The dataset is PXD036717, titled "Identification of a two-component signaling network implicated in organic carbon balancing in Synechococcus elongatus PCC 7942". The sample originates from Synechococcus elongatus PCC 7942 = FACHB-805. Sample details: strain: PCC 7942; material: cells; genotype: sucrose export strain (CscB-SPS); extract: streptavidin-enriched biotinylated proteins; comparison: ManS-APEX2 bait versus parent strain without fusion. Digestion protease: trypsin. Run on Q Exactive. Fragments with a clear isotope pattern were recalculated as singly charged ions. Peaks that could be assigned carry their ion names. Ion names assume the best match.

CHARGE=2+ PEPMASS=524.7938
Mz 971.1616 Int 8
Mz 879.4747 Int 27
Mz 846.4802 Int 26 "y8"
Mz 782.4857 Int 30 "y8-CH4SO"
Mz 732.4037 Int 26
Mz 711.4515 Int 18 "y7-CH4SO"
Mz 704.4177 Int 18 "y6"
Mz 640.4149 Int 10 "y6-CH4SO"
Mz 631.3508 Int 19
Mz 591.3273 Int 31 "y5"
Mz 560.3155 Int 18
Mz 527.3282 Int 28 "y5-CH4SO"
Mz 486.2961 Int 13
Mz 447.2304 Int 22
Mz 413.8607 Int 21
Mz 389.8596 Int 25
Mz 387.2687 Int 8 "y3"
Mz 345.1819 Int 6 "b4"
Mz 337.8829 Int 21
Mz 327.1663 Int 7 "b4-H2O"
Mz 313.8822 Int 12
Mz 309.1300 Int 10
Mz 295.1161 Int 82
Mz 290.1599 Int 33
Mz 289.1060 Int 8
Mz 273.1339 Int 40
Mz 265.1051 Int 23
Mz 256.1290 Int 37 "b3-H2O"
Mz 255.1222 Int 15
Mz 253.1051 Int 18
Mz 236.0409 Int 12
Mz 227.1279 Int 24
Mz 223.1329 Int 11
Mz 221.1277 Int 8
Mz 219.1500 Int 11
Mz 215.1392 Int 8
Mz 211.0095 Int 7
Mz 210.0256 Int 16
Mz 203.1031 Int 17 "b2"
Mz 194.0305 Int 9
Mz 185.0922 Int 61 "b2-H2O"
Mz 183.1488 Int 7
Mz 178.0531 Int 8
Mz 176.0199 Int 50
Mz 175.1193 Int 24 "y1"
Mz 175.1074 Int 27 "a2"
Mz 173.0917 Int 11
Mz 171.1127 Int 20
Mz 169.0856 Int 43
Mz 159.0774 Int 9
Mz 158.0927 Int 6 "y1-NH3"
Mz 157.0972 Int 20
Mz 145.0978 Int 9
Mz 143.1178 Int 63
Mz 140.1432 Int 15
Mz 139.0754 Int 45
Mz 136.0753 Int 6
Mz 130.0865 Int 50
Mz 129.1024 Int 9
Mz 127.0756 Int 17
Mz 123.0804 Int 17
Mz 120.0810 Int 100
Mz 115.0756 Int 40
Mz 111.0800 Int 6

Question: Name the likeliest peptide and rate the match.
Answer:
1. TTAALGM(+15.99)VLR - confident, 99%

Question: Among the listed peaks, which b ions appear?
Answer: b2 and b4.

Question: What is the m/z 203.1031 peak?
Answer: m/z 203.1031, ion b2, the first 2 residues (TT), charge 1+.